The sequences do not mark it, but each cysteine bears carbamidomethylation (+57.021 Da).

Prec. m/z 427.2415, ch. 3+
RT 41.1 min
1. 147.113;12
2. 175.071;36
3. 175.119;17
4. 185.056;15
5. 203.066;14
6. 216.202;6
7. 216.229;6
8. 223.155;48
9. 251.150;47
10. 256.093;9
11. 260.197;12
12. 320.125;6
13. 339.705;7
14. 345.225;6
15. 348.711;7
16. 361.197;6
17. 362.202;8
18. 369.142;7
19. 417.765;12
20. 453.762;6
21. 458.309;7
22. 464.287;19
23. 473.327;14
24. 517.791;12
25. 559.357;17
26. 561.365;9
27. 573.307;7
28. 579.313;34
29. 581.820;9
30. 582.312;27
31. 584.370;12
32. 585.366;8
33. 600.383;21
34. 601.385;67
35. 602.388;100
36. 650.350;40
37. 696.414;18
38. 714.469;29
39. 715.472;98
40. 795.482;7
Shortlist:
  VQEQVHTLLGR [99%]
Mods: none
Formula: C55H94N18O17
Precursor error: -1.4 ppm
Intensity explained: 17%
Backbone bonds with an ion: 6 of 10
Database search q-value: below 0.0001
Protein match: Cytoskeleton associated protein 4 (CKAP4, F1ME65)
Position in protein: 496-506
Species: Bos taurus
Neutral mass: 1278.703 Da
Order not fixed by the main ion series: V1-Q4, L9-G10
Peak identities: y1 (175.119), y6-H2O^2+ (339.705), y3 (345.225), y6^2+ (348.711), y8-NH3^2+ (453.762), y4 (458.309), y9-H2O^2+ (517.791), y5 (559.357), y10-H2O^2+ (581.820), y10-NH3^2+ (582.312), y6 (696.414), y7 (795.482)

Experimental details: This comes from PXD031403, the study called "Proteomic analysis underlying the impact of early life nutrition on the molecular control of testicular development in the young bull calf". The specimen is from Bos taurus. The sample: material: testes parenchyma. The proteins were cleaved with trypsin. Acquisition: HCD on Q Exactive.